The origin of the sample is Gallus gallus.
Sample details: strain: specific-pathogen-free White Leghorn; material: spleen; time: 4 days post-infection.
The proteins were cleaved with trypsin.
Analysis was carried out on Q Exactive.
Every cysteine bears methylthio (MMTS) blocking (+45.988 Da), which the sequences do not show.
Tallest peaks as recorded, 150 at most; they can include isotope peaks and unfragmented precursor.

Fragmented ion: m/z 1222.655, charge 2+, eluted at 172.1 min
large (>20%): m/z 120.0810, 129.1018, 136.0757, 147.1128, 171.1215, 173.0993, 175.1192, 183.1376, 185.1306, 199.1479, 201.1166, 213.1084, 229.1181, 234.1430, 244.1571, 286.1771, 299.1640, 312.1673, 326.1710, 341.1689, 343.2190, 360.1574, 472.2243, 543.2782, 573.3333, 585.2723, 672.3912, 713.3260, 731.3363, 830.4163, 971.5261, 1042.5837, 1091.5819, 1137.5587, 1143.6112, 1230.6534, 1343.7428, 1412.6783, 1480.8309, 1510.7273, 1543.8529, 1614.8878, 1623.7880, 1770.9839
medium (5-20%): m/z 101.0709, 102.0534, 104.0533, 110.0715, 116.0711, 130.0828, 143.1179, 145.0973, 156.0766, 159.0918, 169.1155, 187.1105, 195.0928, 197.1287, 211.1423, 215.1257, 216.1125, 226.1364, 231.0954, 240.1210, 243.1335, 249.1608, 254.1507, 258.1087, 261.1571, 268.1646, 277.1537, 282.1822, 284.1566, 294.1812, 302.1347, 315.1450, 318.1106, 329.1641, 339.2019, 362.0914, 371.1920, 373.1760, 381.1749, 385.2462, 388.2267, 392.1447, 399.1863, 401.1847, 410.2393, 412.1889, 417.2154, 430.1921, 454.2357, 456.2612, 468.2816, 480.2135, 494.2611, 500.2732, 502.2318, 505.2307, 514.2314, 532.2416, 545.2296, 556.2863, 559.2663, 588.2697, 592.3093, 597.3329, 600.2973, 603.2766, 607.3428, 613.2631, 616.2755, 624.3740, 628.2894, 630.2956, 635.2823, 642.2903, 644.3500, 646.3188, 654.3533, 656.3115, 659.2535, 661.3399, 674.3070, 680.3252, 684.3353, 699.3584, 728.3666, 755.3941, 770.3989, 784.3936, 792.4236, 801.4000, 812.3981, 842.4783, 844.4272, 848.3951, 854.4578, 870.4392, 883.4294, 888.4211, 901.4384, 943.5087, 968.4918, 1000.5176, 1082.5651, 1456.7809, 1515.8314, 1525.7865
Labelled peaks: 147.1128 y1 | 573.3333 y5 | 672.3912 y6 | 971.5261 y9 | 1042.5837 y10 | 1143.6112 y11 | 1230.6534 y12 | 1343.7428 y13 | 1543.8529 y15 | 1614.8878 y16 | 1770.9839 y18 | 286.1771 b3 | 417.2154 b4 | 532.2416 b5 | 603.2766 b6 | 674.3070 b7 | 731.3363 b8 | 830.4163 b9 | 901.4384 b10 | 129.1018 y1-H2O | 556.2863 y5-NH3 | 268.1646 b3-H2O | 514.2314 b5-H2O | 585.2723 b6-H2O | 656.3115 b7-H2O | 713.3260 b8-H2O | 812.3981 b9-H2O | 883.4294 b10-H2O | 145.0973 a2 | 646.3188 a7 | 258.1087 DAA internal | 302.1347 TAE internal | 318.1106 MDA internal | 326.1710 EVP internal | 360.1574 LMD internal | 371.1920 AEAV internal | 385.2462 ASLL internal | 102.0534 immonium E | 104.0533 immonium M
Best candidate: TALMDAAGVASLLSTAEAVVTEVPK [99%]
Modifications: none
Calculated mass: 2443.2880 Da
Intensity explained: 33%
Cleavages seen: 16 of 24
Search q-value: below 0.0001
Protein match: 60 kDa heat shock protein, mitochondrial (HSPD1, Q5ZL72)
Protein positions: 527-551
Protein's organism: Gallus gallus
Measured neutral mass: 2443.295 Da
Order not fixed by the main ion series: T1-L3, S11-L12, E17-V19, T21-P24